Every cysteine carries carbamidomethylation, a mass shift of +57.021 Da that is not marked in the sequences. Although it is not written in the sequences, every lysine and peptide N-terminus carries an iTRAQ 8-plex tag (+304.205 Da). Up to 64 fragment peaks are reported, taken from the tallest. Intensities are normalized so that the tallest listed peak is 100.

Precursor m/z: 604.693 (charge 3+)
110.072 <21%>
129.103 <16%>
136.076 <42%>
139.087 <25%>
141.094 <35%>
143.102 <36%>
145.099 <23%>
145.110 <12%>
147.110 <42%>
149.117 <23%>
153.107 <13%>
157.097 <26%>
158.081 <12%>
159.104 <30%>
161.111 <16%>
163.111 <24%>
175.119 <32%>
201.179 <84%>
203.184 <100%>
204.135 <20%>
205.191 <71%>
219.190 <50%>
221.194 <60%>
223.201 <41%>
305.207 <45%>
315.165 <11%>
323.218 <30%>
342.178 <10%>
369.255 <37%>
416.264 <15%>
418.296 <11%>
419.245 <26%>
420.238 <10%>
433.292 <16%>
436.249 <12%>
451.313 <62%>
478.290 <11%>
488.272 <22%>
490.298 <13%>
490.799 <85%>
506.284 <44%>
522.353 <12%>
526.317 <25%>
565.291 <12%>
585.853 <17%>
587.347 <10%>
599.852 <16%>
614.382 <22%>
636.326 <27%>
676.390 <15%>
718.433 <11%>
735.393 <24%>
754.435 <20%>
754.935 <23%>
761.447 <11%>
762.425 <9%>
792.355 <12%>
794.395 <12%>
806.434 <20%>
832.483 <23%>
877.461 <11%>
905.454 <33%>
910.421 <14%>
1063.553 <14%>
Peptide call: KQDAFYK
ID confidence: 0.99
Modifications: only the fixed ones
Calculated mass: 1811.0709 Da
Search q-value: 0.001
Measured neutral mass: 1811.057 Da
Residues the ladder does not order: none
Assignments: 451.313 = y1 +K | 614.382 = y2 +Y | 761.447 = y3 +F | 832.483 = y4 +A | 369.255 = b1(2+) +K | 433.292 = b2(2+) +Q | 490.799 = b3(2+) +D | 526.317 = b4(2+) +A | 599.852 = b5(2+) +F | 136.076 = immonium Y

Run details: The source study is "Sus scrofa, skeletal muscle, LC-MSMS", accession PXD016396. This one is from Sus scrofa domesticus. The sample: run type: fraction series; strain: Duroc x Landrace x Large White crossbred; material: longissimus dorsi skeletal muscle; multiplexed diets: control (1.31% lysine), lysine deficiency (0.83% lysine), lysine rescue, pooled reference; fraction: 12. Proteolysis: trypsin. Spectra from Orbitrap Fusion, fragmentation method HCD.